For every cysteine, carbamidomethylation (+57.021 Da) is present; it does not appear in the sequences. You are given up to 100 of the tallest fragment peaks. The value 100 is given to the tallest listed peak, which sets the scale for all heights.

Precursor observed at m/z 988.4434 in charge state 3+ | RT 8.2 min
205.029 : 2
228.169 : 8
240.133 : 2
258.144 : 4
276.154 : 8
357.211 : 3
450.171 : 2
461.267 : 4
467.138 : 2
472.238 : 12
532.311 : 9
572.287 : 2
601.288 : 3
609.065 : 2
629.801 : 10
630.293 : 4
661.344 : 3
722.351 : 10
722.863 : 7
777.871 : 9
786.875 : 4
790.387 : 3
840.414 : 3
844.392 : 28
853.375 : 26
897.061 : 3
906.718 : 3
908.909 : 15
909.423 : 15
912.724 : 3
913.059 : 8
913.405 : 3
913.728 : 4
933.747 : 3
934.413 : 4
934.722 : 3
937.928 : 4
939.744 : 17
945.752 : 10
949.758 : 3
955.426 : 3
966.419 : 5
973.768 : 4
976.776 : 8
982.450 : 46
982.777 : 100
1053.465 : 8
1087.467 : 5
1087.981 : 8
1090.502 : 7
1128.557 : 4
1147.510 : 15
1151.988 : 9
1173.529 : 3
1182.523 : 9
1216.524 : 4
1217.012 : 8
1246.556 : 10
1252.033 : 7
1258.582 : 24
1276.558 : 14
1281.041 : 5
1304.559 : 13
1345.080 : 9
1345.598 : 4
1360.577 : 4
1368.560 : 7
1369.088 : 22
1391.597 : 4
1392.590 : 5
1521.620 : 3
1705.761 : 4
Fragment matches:
276.154	y2
461.267	y4
532.311	y5
661.344	y6
790.387	y7
1090.502	y10
1147.510	y11
1276.558	y12
1391.597	y13
1705.761	y16
853.375	y16++
1053.465	y19++
1246.556	y22++
912.724	y24+++
955.426	y25+++
228.169	b2
357.211	b3
472.238	b4
601.288	b5
572.287	b9++
1258.582	b10
629.801	b10++
722.351	b12++
786.875	b13++
844.392	b14++
908.909	b15++
1087.467	b19++
1151.988	b20++
1216.524	b21++
1252.033	b22++
258.144	y2-H2O
966.419	y18-H2O++
1173.529	y21-NH3++
840.414	b7-H2O
777.871	b13-H2O++
982.450	p-H2O+++
982.777	p-NH3+++
913.059	y24+++ isotope
1392.590	y13 isotope
Interpretation: VKEDEKEREDGKEDEGGNEEEAGKEK [highly likely]
Molecular formula: C118H191N35O54 | Calculated mass: 2962.3276 Da | Precursor mass error: -6.5 ppm | Share of listed intensity explained: 69% | Bonds covered: 18 of 25 | From protein: High mobility group nucleosome-binding domain-containing protein 5 (HMGN5, P82970) | Protein positions: 228-253 | Taxon: Homo sapiens | Measured neutral mass: 2962.308 Da | Order not shown by the fragments: K6-E7, R8-E9, G11-K12, G17-E19, G23-K24, E25-K26

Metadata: The biological source of the sample is Homo sapiens. Protein cleavage by trypsin. Fragmentation by HCD.